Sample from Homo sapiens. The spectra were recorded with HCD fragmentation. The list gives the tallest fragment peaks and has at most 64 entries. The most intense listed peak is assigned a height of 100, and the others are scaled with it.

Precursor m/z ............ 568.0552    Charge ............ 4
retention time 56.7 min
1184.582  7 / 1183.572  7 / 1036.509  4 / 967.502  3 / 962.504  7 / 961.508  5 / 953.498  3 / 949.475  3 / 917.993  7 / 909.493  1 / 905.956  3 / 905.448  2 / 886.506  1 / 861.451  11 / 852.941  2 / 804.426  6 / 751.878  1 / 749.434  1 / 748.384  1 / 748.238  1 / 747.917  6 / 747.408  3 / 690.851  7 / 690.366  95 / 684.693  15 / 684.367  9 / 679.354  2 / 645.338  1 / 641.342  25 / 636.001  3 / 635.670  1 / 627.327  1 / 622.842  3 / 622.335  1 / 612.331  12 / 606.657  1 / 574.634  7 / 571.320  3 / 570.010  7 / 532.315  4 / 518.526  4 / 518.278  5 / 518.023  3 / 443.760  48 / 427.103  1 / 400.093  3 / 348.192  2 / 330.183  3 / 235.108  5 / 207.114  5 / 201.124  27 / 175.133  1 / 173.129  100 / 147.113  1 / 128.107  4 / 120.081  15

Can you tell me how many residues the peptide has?
Its length is 19 residues.

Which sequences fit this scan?
SIFSLNNLHELDLRENNLK 99%

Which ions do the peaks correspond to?
a(2) at 173.129, y(17)^3 at 690.366, y(7)^2 at 443.760, b(2) at 201.124, y(16)^3 at 641.342, immonium F at 120.081, y(15)^3 at 612.331, y(14)^2 at 861.451, y(14)^3 at 574.634, y(15)^2 at 917.993, y(13)^2 at 804.426, internal FS-CO at 207.114, y(17)^4 13C at 518.278, y(16)^2 at 961.508, internal FS at 235.108, y(17)^4 13C2 at 518.526, y(17)^4 at 518.023, y(12)^2 at 747.408, b(3)-H2O at 330.183, b(3) at 348.192, y(14)-NH3^2 at 852.941, y(1) at 147.113, y(7) at 886.506, y(10)^2 at 622.335